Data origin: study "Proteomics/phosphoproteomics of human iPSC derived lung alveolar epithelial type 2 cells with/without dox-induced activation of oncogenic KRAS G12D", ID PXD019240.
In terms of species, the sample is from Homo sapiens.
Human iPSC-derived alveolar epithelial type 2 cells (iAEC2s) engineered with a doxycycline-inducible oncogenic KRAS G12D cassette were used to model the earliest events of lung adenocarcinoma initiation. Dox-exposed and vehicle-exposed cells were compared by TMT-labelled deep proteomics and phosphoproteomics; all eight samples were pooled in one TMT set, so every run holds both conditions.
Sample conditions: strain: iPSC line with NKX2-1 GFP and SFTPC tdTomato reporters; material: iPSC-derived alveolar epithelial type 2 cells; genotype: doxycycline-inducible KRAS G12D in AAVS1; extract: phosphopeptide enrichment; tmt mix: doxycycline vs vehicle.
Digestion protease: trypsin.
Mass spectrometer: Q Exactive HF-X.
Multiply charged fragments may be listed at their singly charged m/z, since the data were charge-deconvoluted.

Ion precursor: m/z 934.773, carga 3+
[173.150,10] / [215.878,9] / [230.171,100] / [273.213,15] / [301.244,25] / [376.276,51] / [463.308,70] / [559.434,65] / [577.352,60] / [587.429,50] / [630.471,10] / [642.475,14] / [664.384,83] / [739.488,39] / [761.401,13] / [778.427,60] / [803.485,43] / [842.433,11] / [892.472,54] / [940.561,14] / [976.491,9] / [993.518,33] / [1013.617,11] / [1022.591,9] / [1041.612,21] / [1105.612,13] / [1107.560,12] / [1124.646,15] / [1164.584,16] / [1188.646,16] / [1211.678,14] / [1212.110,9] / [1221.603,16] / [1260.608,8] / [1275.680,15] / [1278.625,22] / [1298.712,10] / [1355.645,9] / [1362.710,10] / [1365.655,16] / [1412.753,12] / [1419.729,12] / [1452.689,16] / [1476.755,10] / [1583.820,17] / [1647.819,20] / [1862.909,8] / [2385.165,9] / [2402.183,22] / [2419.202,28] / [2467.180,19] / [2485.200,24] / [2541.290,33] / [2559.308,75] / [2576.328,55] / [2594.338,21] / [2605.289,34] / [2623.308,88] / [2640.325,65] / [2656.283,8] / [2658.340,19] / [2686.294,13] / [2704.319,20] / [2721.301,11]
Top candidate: (+229.16)-K(+229.16)M(+15.99)SGGS(+79.97)TM(+15.99)SSGGGNTNNSNSK(+229.16)
Confidence: 0.50
Other candidates: (+229.16)-K(+229.16)M(+15.99)SGGST(+79.97)M(+15.99)SSGGGNTNNSNSK(+229.16) 0.25; (+229.16)-K(+229.16)M(+15.99)S(+79.97)GGSTM(+15.99)SSGGGNTNNSNSK(+229.16) 0.20; (+229.16)-K(+229.16)M(+15.99)SGGSTM(+15.99)S(+79.97)SGGGNTNNSNSK(+229.16) 0.05
The peaks do not settle the modification site.
What each peak is, taking the likeliest candidate:
[173.150,10] ? / [215.878,9] ? / [230.171,100] whole tag / [273.213,15] ? / [301.244,25] ? / [376.276,51] y(1) / [463.308,70] y(2) / [559.434,65] a(1) / [577.352,60] y(3) / [587.429,50] b(1) / [630.471,10] ? / [642.475,14] ? / [664.384,83] y(4) / [739.488,39] ? / [761.401,13] y(5)-NH3 / [778.427,60] y(5) / [803.485,43] b(3)-H2O / [842.433,11] ? / [892.472,54] y(6) / [940.561,14] ? / [976.491,9] y(7)-NH3 / [993.518,33] y(7) / [1013.617,11] ? / [1022.591,9] ? / [1041.612,21] ? / [1105.612,13] b(7)-H3PO4 / [1107.560,12] y(8) / [1124.646,15] ? / [1164.584,16] y(9) / [1188.646,16] ? / [1211.678,14] ? / [1212.110,9] ? / [1221.603,16] y(10) / [1260.608,8] y(11)-H2O / [1275.680,15] ? / [1278.625,22] y(11) / [1298.712,10] ? / [1355.645,9] ? / [1362.710,10] ? / [1365.655,16] y(12) / [1412.753,12] ? / [1419.729,12] ? / [1452.689,16] y(13) / [1476.755,10] ? / [1583.820,17] ? / [1647.819,20] ? / [1862.909,8] ? / [2385.165,9] ? / [2402.183,22] ? / [2419.202,28] ? / [2467.180,19] ? / [2485.200,24] ? / [2541.290,33] ? / [2559.308,75] ? / [2576.328,55] ? / [2594.338,21] ? / [2605.289,34] ? / [2623.308,88] ? / [2640.325,65] ? / [2656.283,8] ? / [2658.340,19] ? / [2686.294,13] ? / [2704.319,20] ? / [2721.301,11] ?